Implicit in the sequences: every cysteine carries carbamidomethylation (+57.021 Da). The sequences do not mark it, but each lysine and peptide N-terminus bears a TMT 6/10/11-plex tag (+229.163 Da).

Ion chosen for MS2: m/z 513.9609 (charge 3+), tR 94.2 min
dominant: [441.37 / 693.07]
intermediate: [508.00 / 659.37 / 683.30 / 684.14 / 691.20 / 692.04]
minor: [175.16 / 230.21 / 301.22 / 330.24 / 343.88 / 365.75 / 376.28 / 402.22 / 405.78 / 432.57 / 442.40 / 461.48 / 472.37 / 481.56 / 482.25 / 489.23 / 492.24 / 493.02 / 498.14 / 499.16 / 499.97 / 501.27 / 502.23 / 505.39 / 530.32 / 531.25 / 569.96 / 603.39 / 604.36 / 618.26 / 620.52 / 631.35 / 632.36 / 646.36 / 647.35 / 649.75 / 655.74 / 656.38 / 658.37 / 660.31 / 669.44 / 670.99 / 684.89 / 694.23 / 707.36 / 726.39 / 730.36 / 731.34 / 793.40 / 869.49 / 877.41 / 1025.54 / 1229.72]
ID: ATQEAFMKR
Reliability: 99%
Runners-up: -
Explained intensity: 38%
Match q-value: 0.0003
Protein: Fructose-bisphosphate aldolase B (Aldob, P00884)
Residues: 323-331
Species: Rattus norvegicus
Stretches of unproven order: T2-Q3, M7-K8
Identified fragments: 175.16 y1; 301.22 b1; 330.24 b4++; 441.37 y5++; 508.00 precursor-H2O+++; 530.32 b3; 531.25 b3 iso1; 620.52 y8++; 646.36 y3-NH3; 647.35 y3-NH3 iso1; 659.37 b4; 660.31 b4 iso1; 683.30 b8++; 730.36 b5; 731.34 b5 iso1; 877.41 b6

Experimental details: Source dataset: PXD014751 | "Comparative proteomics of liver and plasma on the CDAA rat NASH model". The biological source of the sample is Rattus norvegicus. Rats were fed a choline-deficient L-amino acid-defined (CDAA) diet with cholesterol to induce NASH or a choline-supplemented (CSAA) control diet, and liver and plasma were profiled by TMT proteomics at 12 weeks to find fibrosis-predictive plasma biomarkers. Healthy and diseased animals were distributed equally across TMT plexes, and the results were integrated with liver RNA-Seq and histology. Sample details: strain: Han Wistar (RjHan:WI); time: 12 weeks on diet; diet: CDAA and CSAA animals mixed in one TMT plex. Digested with trypsin. Which instrument and fragmentation? Orbitrap Fusion Lumos and CID. Fragment tolerance: 0.5 m/z.